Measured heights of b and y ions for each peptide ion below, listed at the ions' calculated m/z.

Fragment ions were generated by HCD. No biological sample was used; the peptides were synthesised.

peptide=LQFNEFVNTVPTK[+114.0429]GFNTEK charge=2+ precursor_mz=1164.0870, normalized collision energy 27
1695.8701|6 [y14]
1548.8016|12 [y13]
1449.7333|25 [y12]
1335.6903|10 [y11]
1234.6426|12 [y10]
1192.5997|6 [b10]
1135.5742|100 [y9]
1107.5449|2 [y18^2]
1093.5312|4 [b9]
1043.5156|5 [y17^2]
1038.5215|2 [y8]
992.4836|3 [b8]
969.9814|1 [y16^2]
937.4738|4 [y7]
878.4407|7 [b7]
779.3723|5 [b6]
695.3359|11 [y6]
638.3144|3 [y5]
632.3038|7 [b5]
503.2613|2 [b4]
491.2460|4 [y4]
389.2183|3 [b3]
377.2031|2 [y3]
242.1499|9 [b2]

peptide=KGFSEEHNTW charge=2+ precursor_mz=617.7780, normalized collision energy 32
1106.4537|22 [y9]
1049.4323|10 [y8]
1030.4589|8 [b9]
929.4112|29 [b8]
902.3639|16 [y7]
815.3682|59 [b7]
678.3093|31 [b6]
557.2466|9 [y4]
515.7331|64 [b9^2]
465.2092|100 [b8^2]
408.1878|56 [b7^2]
333.1921|11 [b3]
306.1448|38 [y2]
205.0972|47 [y1]
186.1237|20 [b2]

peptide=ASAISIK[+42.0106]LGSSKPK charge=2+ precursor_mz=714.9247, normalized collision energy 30
1199.7358|13 [y11]
1185.6837|3 [b12]
1086.6517|100 [y10]
999.6197|28 [y9]
970.5568|3 [b10]
886.5356|60 [y8]
716.4301|41 [y7]
713.4192|11 [b7]
679.4061|8 [y13^2]
635.8901|18 [y12^2]
603.3461|48 [y6]
600.3715|33 [y11^2]
546.3246|11 [y5]
543.8295|29 [y10^2]
543.3137|3 [b6]
500.3135|3 [y9^2]
459.2926|6 [y4]
430.2296|9 [b5]
372.2605|6 [y3]
343.1976|14 [b4]
244.1656|39 [y2]
230.1135|25 [b3]
159.0764|7 [b2]
147.1128|13 [y1]

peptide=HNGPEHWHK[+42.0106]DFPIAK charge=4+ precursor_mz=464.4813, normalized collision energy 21
819.3840|24 [b13^2]
714.3156|64 [b11^2]
690.3821|19 [y6]
660.8460|6 [y10^2]
640.7814|33 [b10^2]
592.3166|27 [y9^2]
575.3552|21 [y5]
573.2864|20 [y14^3]
570.2708|4 [b14^3]
546.5918|12 [b13^3]
535.2720|14 [y13^3]
508.8971|31 [b12^3]
498.2152|29 [b8^2]
476.5462|45 [b11^3]
440.8998|14 [y10^3]
430.7475|29 [y7^2]
428.2867|53 [y4]
427.5234|100 [b10^3]
406.1833|20 [b4]
389.1811|29 [b9^3]
336.6461|19 [b6^2]
331.2340|5 [y3]
309.1306|6 [b3]
252.1091|5 [b2]
218.1499|12 [y2]
214.6470|23 [y4^2]
147.1128|24 [y1]

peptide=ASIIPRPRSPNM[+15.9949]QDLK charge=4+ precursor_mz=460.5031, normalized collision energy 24
601.3033|2 [y10^2]
589.9893|100 [y15^3]
560.9786|86 [y14^3]
523.2839|18 [y13^3]
485.5893|8 [y12^3]
272.1605|1 [b3]
260.1969|21 [y2]
159.0764|10 [b2]
147.1128|4 [y1]